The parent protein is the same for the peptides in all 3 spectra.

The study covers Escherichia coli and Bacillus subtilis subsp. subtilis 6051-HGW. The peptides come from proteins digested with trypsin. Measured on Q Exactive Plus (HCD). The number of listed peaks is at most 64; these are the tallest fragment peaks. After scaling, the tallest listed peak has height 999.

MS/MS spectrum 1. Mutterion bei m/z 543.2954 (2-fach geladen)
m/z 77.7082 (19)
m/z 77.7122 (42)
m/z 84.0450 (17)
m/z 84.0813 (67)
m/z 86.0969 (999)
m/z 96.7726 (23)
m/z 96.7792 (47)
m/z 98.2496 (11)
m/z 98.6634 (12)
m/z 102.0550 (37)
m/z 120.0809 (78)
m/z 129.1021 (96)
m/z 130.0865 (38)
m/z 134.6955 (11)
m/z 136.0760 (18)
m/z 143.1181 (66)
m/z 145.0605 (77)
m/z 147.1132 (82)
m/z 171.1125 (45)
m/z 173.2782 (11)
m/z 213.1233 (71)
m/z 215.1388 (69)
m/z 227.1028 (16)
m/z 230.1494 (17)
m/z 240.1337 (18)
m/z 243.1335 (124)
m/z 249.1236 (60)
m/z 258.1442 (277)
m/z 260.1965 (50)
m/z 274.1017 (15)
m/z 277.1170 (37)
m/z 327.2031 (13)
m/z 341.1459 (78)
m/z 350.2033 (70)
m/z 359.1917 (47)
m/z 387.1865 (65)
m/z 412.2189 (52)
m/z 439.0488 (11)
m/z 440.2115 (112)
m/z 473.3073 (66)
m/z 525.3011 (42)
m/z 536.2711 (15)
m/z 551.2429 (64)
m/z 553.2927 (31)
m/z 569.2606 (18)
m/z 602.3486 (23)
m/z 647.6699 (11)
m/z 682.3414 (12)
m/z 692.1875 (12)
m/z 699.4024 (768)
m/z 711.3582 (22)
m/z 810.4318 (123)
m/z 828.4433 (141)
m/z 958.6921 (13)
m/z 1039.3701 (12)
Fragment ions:
- 147.1132: y1
- 260.1965: y2
- 473.3073: y4
- 602.3486: y5
- 699.4024: y6
- 350.2033: y6++
- 828.4433: y7
- 145.0605: b2
- 258.1442: b3
- 387.1865: b4
- 129.1021: y1-H2O
- 130.0865: y1-NH3
- 810.4318: y7-H2O
- 240.1337: b3-H2O
- 230.1494: a3
- 359.1917: a4
- 143.1181: int. GL-CO
- 171.1125: int. GL
- 215.1388: int. LE-CO
- 227.1028: int. EP
- 243.1335: int. LE
- 327.2031: int. NVL
- 341.1459: int. PEN
- 440.2115: int. PENV
- 553.2927: int. PENVL
- 84.0450: immonium E-H2O
- 84.0813: immonium K-NH3
- 86.0969: immonium L/I
- 102.0550: immonium E
ID: SGLEPENVLK - very strong

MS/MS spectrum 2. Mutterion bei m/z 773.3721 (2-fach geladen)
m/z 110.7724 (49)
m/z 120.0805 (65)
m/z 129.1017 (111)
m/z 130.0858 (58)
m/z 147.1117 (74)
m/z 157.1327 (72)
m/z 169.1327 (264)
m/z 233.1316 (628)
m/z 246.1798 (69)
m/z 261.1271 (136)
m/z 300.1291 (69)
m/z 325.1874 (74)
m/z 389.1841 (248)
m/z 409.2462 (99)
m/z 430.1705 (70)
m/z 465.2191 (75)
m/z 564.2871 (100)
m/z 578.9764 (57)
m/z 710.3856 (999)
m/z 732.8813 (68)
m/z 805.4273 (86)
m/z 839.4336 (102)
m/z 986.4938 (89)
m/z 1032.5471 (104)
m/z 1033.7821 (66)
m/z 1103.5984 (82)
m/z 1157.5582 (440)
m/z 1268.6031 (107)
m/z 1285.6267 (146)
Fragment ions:
- 147.1117: y1
- 246.1798: y2
- 409.2462: y3
- 710.3856: y6
- 839.4336: y7
- 986.4938: y8
- 1157.5582: y10
- 1285.6267: y11
- 261.1271: b2
- 389.1841: b3
- 129.1017: y1-H2O
- 130.0858: y1-NH3
- 1268.6031: y11-NH3
- 325.1874: b3-CH4SO
- 233.1316: a2
- 300.1291: int. QGN
- 120.0805: immonium F
ID: M(+15.99)LQGNFEPGFYVK - very strong

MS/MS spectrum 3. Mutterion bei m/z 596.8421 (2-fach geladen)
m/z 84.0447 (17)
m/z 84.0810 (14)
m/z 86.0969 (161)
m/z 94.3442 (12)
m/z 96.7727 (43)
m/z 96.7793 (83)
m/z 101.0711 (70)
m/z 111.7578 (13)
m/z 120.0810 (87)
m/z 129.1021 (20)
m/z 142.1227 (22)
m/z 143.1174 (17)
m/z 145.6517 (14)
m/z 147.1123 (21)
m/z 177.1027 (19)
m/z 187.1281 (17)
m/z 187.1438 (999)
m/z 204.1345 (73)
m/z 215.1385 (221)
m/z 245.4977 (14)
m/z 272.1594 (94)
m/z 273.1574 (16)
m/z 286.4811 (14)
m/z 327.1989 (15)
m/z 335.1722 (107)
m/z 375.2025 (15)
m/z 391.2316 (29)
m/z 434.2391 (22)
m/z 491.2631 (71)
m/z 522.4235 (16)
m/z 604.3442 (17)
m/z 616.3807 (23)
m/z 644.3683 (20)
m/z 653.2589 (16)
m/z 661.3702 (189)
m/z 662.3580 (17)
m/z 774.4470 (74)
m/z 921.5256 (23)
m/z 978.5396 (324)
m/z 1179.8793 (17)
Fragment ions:
- 147.1123: y1
- 204.1345: y2
- 335.1722: y3
- 434.2391: y4
- 491.2631: y5
- 604.3442: y6
- 661.3702: y7
- 774.4470: y8
- 921.5256: y9
- 978.5396: y10
- 215.1385: b2
- 272.1594: b3
- 129.1021: y1-H2O
- 187.1438: a2
- 327.1989: int. GLGV
- 375.2025: int. GFIG
- 84.0810: immonium K-NH3
- 86.0969: immonium L/I
- 120.0810: immonium F
ID: TIGFIGLGVMGK - very strong

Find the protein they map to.
Uncharacterized oxidoreductase YkwC (ykwC, O34948, Bacillus subtilis).

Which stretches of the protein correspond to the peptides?
TIGFIGLGVMGK (4-15), SGLEPENVLK (196-205), MLQGNFEPGFYVK (224-236).

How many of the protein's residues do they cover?
Sequence coverage: 35/288 residues, 12%.